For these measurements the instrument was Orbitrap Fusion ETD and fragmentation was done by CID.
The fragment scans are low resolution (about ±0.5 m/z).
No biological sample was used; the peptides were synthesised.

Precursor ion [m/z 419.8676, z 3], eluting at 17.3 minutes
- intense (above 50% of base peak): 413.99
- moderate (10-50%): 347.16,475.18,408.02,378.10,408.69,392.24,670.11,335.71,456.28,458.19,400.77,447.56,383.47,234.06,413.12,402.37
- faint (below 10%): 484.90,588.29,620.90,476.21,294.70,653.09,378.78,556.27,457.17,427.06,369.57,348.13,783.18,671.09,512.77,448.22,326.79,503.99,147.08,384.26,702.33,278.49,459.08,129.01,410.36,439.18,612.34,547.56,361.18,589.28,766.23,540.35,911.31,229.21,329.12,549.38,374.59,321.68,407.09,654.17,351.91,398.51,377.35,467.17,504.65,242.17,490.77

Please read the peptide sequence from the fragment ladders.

Precursor at m/z 419.8676 and 3+, hence neutral mass 1256.581 Da.

We read the y series from the C-terminus, starting from water plus a proton (19.018):
y1 147.08: +128.06 = K/Q
y2 234.06: +86.98 = S
y3 347.16: +113.10 = L/I
y4 475.18: +128.02 = K/Q
y5 588.29: +113.11 = L/I
y6 702.33: +114.04 = N
Intact peptide (MH+) less the final y ion: 555.26 = an unassigned stretch

Here is the b series, read from the N-terminus and starting from a proton (1.007):
b? 427.06: +426.05 = an unassigned stretch
b? 670.11: +243.05 = maybe D + K/Q, or E + N, or G + W, or R + S; order not shown
b? 783.18: +113.07 = L/I
b? 911.31: +128.13 = K/Q
(MH+ - H2O) less the final b ion: 328.27 = an unassigned stretch

Joining the ladders at b 427.06 and y 702.33: 129.21 = E

Combined: {426.05}ENL(K/Q)LS(K/Q). These steps give only the mass of each gap. I and L are not distinguished.

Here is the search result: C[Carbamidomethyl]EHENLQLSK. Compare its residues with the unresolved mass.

426.05: C[Carbamidomethyl]EH, 426.132 by calculation
The peptide's calculated mass is 1256.582 Da.

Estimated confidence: 0.99
Interpreted peaks:
147.08 y1
234.06 y2
347.16 y3
475.18 y4
588.29 y5
294.70 y5^2
702.33 y6
484.90 y8^2
549.38 y9^2
427.06 b3
278.49 b4^2
670.11 b5
335.71 b5^2
783.18 b6
392.24 b6^2
911.31 b7
456.28 b7^2
512.77 b8^2
129.01 y1-18
329.12 y3-18
458.19 y4-17
766.23 b6-17
383.47 b6-18^2 or b6-17^2
447.56 b7-17^2 or b7-18^2
413.99 p-18^3
459.08 y4-17 M+1
476.21 y4 M+1
589.28 y5 M+1
671.09 b5 M+1